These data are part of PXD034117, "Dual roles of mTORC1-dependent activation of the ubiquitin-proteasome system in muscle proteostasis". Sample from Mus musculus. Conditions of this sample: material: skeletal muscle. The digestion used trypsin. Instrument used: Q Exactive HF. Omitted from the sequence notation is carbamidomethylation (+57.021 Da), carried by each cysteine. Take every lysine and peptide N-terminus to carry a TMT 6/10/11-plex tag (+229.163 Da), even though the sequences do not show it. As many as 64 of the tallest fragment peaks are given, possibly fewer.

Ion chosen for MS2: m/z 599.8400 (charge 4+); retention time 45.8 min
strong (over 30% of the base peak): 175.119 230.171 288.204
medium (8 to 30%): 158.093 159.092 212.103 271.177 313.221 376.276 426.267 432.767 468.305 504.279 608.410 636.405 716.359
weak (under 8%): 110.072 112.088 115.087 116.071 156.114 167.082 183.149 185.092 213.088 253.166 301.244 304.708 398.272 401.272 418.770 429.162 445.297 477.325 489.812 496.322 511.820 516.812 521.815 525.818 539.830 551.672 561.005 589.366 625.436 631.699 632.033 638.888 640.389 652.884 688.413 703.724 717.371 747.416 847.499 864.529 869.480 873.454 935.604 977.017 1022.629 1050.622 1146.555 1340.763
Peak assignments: 175.119 is y1 | 288.204 is y2 | 504.279 is y4 | 716.359 is y6 | 864.529 is b6 | 432.767 is b6^2 | 1050.622 is b8 | 525.818 is b8^2 | 561.005 is b11^3 | 631.699 is b13^3 | 703.724 is b15^3 | 158.093 is y1-NH3 | 271.177 is y2-NH3 | 426.267 is b2-NH3 | 636.405 is b4-NH3 | 847.499 is b6-NH3 | 516.812 is b8-H2O^2 | 1022.629 is a8 | 185.092 is int PD-CO | 212.103 is int PN | 213.088 is int PD | 429.162 is int PDTD | 445.297 is int SK | 112.088 is immonium R-NH3 | 159.092 is immonium W | 230.171 is whole tag | 632.033 is b13^3 iso1
Putative IDs:
1. GRPIPNVSWSKPDTDLR, probability 0.90
Formula: C101[13C]8H176N28[15N]2O30
Calculated mass: 2395.3378 Da
Precursor error: -2.9 ppm
Explained intensity: 66%
Bond coverage: 6 of 16
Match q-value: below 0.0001
Neutral mass: 2395.331 Da